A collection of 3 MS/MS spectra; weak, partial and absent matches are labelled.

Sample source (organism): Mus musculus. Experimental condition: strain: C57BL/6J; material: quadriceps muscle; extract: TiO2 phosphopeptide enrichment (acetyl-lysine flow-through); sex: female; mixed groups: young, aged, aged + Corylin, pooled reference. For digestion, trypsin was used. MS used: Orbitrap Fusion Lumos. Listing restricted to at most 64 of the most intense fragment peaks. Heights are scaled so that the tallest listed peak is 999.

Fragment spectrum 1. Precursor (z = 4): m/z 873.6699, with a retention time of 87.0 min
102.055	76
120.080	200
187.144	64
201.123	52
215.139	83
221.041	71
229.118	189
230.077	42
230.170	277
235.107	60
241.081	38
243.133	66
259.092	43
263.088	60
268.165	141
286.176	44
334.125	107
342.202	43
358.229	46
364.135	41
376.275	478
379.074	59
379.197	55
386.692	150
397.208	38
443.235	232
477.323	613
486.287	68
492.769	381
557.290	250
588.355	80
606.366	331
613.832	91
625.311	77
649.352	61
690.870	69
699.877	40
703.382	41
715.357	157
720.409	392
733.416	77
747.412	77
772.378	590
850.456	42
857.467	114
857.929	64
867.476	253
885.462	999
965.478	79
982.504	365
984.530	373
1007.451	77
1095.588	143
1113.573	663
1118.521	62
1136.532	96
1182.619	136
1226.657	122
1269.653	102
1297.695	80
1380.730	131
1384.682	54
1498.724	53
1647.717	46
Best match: (+229.16)-AGQNDGLVELATIC(+45.99)ALC(+45.99)NDSSLDFNETK(+229.16)
Confidence in the match: 0.75
Identified fragments:
ion	m/z
y1	376.275
y2	477.323
y3	606.366
y4	720.409
y5	867.476
y6	982.504
y7	1095.588
y8	1182.619
y9	1269.653
y10	1384.682
y11	1498.724
y12	1647.717
b2	358.229
b3	486.287
b5	715.357
b6	772.378
b7	885.462
b8	984.530
b9	1113.573
b10	1226.657
b11	1297.695
y3-H2O	588.355
y4-NH3	703.382
y5-NH3	850.456
y6-NH3	965.478
b12-H2O	1380.730
a7	857.467
internal-TI-CO	187.144
internal-SL	201.123
internal-TI	215.139
internal-C(+45.99)A	221.041
internal-VE	229.118
internal-ND	230.077
internal-EL	243.133
internal-IC(+45.99)	263.088
internal-LAT-H2O	268.165
internal-LAT	286.176
internal-IC(+45.99)A	334.125
internal-LVE	342.202
internal-TIC(+45.99)	364.135
internal-C(+45.99)ND	379.074
E immonium	102.055
F immonium	120.080
cleaved tag	230.170

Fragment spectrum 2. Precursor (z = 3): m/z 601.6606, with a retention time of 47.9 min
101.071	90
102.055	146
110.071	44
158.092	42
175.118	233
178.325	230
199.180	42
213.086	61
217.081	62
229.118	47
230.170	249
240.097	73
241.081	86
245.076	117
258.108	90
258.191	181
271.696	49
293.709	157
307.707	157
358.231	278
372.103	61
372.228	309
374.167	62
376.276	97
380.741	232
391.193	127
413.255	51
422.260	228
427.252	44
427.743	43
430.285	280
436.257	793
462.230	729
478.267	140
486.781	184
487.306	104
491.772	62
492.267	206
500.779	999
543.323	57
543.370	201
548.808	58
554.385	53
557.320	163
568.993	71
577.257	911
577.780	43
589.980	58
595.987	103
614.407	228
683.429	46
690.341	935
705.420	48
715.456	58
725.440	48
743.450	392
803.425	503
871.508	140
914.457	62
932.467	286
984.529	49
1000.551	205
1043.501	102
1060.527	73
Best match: (+229.16)-K(+72.02)IAEQELLDASER
Confidence in the match: 0.75
Identified fragments:
ion	m/z
y1	175.118
y3	391.193
y4	462.230
y5	577.257
y6	690.341
y7	803.425
y8	932.467
y9	1060.527
b1	430.285
b2	543.370
b3	614.407
b3 2+	307.707
b4	743.450
b4 2+	372.228
b5	871.508
b5 2+	436.257
b6	1000.551
b6 2+	500.779
b7 2+	557.320
y1-NH3	158.092
y3-NH3	374.167
y8-H2O	914.457
y9-NH3	1043.501
b4-H2O	725.440
b5-H2O 2+	427.252
b5-NH3 2+	427.743
b6-H2O 2+	491.772
b6-NH3 2+	492.267
b7-NH3 2+	548.808
a4	715.456
precursor-NH3 3+	595.987
internal-SE	217.081
internal-LD	229.118
internal-EQ-H2O	240.097
internal-EQ	258.108
Q immonium	101.071
E immonium	102.055
cleaved tag	230.170

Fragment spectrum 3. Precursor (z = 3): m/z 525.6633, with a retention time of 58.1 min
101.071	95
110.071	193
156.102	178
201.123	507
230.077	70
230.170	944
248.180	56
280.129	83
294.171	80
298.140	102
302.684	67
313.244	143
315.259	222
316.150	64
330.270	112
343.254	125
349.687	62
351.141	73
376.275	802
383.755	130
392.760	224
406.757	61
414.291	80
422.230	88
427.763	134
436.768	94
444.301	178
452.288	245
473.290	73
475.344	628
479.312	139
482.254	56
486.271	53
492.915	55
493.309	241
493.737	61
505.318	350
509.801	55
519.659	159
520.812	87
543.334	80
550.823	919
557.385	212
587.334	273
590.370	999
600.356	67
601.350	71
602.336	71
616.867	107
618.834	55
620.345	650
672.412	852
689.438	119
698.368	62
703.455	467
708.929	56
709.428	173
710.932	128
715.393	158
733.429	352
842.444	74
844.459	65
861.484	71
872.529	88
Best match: (+229.16)-LTLDK(+72.02)LDVK(+229.16)
Confidence in the match: 0.75
Identified fragments:
ion	m/z
y1	376.275
y2	475.344
y3	590.370
y4	703.455
y5 2+	452.288
y6 2+	509.801
y8 2+	616.867
b1	343.254
b2	444.301
b3	557.385
b4	672.412
b5	872.529
b5 2+	436.768
b6 2+	493.309
b7 2+	550.823
b8 2+	600.356
b5-H2O 2+	427.763
a1	315.259
precursor-H2O 3+	519.659
internal-DK(+72.02)	316.150
cleaved tag	230.170